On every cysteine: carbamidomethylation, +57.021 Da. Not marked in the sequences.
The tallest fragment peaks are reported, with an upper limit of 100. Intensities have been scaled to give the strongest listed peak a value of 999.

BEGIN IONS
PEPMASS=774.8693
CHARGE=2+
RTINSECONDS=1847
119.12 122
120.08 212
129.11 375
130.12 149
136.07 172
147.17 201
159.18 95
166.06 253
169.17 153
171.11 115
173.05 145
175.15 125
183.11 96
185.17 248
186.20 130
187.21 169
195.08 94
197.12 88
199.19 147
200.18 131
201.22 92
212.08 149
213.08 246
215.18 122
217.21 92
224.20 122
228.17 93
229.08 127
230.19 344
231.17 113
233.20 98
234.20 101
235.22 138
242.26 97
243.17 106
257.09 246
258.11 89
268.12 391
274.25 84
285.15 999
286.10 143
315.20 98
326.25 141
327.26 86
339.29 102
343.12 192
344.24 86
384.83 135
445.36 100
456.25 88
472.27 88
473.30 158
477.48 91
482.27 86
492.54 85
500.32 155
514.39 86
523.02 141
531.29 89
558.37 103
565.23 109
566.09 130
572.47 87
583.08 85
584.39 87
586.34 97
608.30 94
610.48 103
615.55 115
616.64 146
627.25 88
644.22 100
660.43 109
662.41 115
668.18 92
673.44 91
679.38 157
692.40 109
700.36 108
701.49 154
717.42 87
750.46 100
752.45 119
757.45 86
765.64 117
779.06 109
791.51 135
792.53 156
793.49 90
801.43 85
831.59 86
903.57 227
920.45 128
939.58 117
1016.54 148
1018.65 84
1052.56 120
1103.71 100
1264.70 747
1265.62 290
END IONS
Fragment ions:
* 147.17 = y1
* 234.20 = y2
* 565.23 = y5
* 679.38 = y6
* 792.53 = y7
* 939.58 = y8
* 1052.56 = y9
* 584.39 = y10^2+
* 1264.70 = y11
* 285.15 = b2
* 610.48 = b5
* 757.45 = b6
* 129.11 = y1-H2O
* 217.21 = y2-NH3
* 793.49 = y7 M+1
* 1265.62 = y11 M+1
Hits:
- FHPDLFINDSESK	99%
Modifications: none | Formula: C70H101N17O23 | Bond coverage: 9 of 12 | Source protein: Co-chaperone protein HscB (hscB, P57659) | Protein positions: 31-43 | Observed mass: 1547.724 Da | Order taken from the database: F1-H2, D9-E11

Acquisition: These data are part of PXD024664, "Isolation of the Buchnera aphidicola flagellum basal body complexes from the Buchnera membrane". Species: Buchnera aphidicola str. APS (Acyrthosiphon pisum). Tests a procedure to isolate flagellum basal body complexes from the membrane of the aphid endosymbiont Buchnera aphidicola. Samples were taken at five successive purification steps (lysate, pH 10, first spin, third spin, final pellet) and analysed by proteomics to follow the enrichment of flagellum-related proteins. Experimental condition: strain: APS (symbiont of Acyrthosiphon pisum); material: Buchnera cells isolated from pea aphids; host: Acyrthosiphon pisum line LSR1, 4th instar. Protease used: trypsin. The instrument was Orbitrap Fusion. Fragment m/z values are accurate only to about 0.5.